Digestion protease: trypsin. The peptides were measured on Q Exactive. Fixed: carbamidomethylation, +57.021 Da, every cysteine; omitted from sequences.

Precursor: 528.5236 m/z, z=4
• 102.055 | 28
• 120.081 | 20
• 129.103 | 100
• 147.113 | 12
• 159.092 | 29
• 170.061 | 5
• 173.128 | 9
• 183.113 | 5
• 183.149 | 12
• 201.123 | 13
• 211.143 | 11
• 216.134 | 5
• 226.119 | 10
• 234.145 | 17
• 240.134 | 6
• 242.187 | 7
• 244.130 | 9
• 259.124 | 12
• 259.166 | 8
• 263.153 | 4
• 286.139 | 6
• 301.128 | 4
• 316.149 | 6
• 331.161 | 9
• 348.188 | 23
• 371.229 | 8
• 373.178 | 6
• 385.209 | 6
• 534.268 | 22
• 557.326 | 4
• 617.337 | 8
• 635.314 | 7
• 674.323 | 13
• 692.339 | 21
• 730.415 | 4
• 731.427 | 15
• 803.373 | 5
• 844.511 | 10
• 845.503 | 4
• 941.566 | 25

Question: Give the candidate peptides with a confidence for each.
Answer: IKEVSIDKFETEGTWNSK
Certainty: almost certain

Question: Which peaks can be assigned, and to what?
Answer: 102.06 imm. E | 120.08 imm. F | 129.10 y1-H2O | 147.11 y1 | 159.09 imm. W | 173.13 int SI-CO | 183.11 int SI-H2O | 201.12 int SI | 216.13 y2-H2O | 234.15 y2 | 242.19 b2 | 244.13 int DK | 259.12 y4-NH3²⁺ | 301.13 int WN | 316.15 int EVS | 331.16 y3-NH3 | 348.19 y3 | 371.23 b3 | 534.27 y4 | 557.33 b5 | 635.31 y5 | 674.32 y6-H2O | 692.34 y6 | 803.37 y7-H2O

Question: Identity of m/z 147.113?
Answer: Peak at m/z 147.113, assigned y1: the last residue (K), charge 1+.

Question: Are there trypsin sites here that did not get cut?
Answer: Cleavage was missed after K2 and K8, for a total of 2.